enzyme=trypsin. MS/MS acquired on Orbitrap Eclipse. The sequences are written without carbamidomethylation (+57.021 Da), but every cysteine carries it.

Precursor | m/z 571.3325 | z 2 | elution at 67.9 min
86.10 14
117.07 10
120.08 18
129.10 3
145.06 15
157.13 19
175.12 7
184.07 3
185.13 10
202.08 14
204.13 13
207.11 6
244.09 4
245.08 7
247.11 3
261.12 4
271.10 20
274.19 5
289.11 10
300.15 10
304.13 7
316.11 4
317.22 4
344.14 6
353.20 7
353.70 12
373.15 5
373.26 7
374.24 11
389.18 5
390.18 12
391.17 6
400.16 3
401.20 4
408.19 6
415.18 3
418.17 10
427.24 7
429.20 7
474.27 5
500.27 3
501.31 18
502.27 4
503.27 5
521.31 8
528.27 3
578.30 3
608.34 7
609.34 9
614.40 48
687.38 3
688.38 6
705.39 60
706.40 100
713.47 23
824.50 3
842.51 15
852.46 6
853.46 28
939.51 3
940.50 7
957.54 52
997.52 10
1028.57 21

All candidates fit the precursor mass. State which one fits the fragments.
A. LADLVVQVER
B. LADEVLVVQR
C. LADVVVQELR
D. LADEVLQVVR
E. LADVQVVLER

Candidate D. Matched b and y ions per candidate: 6 for A, 11 for B, 6 for C, 13 for D and 6 for E.

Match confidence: 99%
Annotated peaks: y8 = 957.54, y5 = 614.40, y6 = 713.47, y9 = 1028.57, a2 = 157.13, y4 = 501.31, y7 = 842.51, immonium L/I = 86.10, b2 = 185.13, b3 = 300.15, y3 = 373.26, y1 = 175.12, b4 = 429.20, internal DEV = 344.14, y2 = 274.19, internal ADE = 316.11, a4 = 401.20, b5 = 528.27, internal ADEV = 415.18, y7-H2O = 824.50, a5 = 500.27
Further peaks fit a co-eluting peptide: SGGSFPSFGLGK, 2+, precursor 570.79. Ions: b2 = 145.06, b3 = 202.08, y2 = 204.13, b4 = 289.11, y3 = 317.22, y4 = 374.24, y5 = 521.31, y6 = 608.34, y7 = 705.39, y8 = 852.46